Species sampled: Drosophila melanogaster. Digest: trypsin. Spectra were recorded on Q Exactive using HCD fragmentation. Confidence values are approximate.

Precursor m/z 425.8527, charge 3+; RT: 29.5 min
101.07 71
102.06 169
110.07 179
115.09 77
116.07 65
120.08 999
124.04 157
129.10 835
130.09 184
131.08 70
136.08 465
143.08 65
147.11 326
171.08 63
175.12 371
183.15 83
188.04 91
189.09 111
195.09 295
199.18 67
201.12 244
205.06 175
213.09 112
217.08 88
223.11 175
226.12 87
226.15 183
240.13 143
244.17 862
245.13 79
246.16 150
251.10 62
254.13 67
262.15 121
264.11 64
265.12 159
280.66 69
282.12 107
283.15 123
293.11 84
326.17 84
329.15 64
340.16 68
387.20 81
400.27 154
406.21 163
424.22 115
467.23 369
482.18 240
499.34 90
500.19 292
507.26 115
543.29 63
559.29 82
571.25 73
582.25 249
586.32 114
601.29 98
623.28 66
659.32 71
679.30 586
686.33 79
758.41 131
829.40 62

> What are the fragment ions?
ion	m/z
y1+ +R	175.12
y3+ +YE	467.23
y4+ +D	582.25
y5+ +P	679.30
y5++	340.16
b2+ +GH	195.09
b3+ +S	282.12
b5+ +MS	500.19
b3-H2O+	264.11
b5-H2O+	482.18
imm(E)	102.06
imm(H)	110.07
imm(Y)	136.08

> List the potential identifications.
GHSMSPPDYER, very high

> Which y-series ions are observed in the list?
y1, y3, y4 and y5.